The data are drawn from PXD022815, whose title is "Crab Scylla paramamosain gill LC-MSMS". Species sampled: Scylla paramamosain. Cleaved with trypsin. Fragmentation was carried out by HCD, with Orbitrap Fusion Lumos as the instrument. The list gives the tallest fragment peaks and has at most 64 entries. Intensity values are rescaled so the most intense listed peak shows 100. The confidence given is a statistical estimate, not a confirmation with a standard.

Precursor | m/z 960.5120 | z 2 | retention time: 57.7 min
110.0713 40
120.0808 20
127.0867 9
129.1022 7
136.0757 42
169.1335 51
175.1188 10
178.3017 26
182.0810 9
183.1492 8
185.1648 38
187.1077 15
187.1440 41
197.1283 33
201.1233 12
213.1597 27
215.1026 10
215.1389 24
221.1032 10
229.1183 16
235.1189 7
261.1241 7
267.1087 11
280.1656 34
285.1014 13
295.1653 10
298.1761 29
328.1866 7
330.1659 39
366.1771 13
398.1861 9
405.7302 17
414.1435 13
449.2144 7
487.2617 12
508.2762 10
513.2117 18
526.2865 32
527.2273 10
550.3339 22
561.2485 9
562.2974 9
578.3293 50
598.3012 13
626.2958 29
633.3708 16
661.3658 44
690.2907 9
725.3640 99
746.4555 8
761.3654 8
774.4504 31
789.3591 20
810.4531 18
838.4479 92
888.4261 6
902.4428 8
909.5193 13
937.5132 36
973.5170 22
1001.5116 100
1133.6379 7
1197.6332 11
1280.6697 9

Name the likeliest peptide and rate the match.
VIVEHM(ox)IYPVTLDVLY 99%

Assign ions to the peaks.
1001.51 [b8], 725.36 [b6], 838.45 [b7], 578.33 [b5], 661.37 [b6-CH4SO], 136.08 [imm Y], 110.07 [imm H], 330.17 [internal-TLD], 185.16 [a2], 937.51 [b8-CH4SO], 280.17 [internal-PVT-H2O], 526.29 [internal-PVTLD], 774.45 [b7-CH4SO], 298.18 [internal-PVT], 213.16 [b2], 550.33 [a5], 973.52 [a8], 810.45 [a7], 513.21 [internal-VEHM(ox)], 414.14 [internal-EHM(ox)], 366.18 [internal-VEH], 1197.63 [b10], 295.17 [y2], 527.23 [internal-EHM(ox)I], 561.25 [internal-HM(ox)IY], 182.08 [y1], 398.19 [internal-HM(ox)I], 1280.67 [b11-H2O], 1133.64 [b10-CH4SO], 328.19 [internal-LDV]

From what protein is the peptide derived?
RRM domain-containing protein (O3P69_020050, A0AAW0TKU6), residues 282 to 297.

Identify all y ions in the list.
y1 and y2.

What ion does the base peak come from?
m/z 1001.5116 is assigned as b8, that is, the first 8 residues (VIVEHMIY), charge 1+.